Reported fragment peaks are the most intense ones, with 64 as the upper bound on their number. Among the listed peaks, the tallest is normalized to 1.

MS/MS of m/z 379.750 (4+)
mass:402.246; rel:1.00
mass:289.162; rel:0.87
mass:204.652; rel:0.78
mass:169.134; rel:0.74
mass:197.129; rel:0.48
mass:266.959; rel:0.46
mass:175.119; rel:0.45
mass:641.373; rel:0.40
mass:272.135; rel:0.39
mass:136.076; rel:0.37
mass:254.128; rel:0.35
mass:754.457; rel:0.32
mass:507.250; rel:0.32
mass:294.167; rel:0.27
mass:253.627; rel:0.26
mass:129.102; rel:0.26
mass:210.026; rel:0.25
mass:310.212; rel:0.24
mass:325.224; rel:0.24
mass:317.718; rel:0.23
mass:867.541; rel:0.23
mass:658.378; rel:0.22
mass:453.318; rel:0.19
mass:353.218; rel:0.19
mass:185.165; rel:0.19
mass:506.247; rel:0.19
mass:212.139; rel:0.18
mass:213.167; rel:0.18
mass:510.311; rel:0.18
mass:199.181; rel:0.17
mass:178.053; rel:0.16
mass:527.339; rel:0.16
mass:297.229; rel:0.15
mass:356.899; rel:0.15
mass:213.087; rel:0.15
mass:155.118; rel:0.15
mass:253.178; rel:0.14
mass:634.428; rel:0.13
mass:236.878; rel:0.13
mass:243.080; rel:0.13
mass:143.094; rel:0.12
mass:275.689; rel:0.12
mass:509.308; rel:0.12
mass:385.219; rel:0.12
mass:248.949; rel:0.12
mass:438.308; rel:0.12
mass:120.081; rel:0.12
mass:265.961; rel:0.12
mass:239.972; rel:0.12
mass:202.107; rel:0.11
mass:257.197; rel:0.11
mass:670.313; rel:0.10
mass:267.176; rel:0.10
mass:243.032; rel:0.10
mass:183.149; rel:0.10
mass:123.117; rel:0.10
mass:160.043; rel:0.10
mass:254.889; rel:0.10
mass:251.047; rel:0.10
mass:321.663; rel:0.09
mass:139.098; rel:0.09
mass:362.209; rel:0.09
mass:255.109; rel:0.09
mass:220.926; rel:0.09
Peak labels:
129.102,b2++
175.119,y1
257.197,b2
267.176,b5-NH3++
272.135,y2-NH3
275.689,b5++
289.162,y2
310.212,int PVL
325.224,b6++
353.218,int LLGS[Dehydrated]
385.219,y3-NH3
402.246,y3
438.308,b8++
453.318,b4
641.373,y6
754.457,y7
867.541,y8
Candidate peptides: {"KKPVPVLLGS[Dehydrated]LLNR": "fairly confident, 85%", "something else": "doubtful, 15%"}
Formula: C71H126N20O16
Calculated mass: 1514.9661 Da
Intensity explained: 37%
Cleavages seen: 9 of 13
Order not fixed by the main ion series: P3-V4, G9-L11

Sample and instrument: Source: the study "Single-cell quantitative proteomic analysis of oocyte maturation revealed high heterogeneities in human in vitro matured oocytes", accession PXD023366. Sampled organism(s): Homo sapiens. Sample details: material: oocyte (single cell); time: metaphase II; treatment: in vitro maturation. The protein sample was treated with trypsin for digestion. Acquisition details: instrument Q Exactive HF, fragmentation HCD.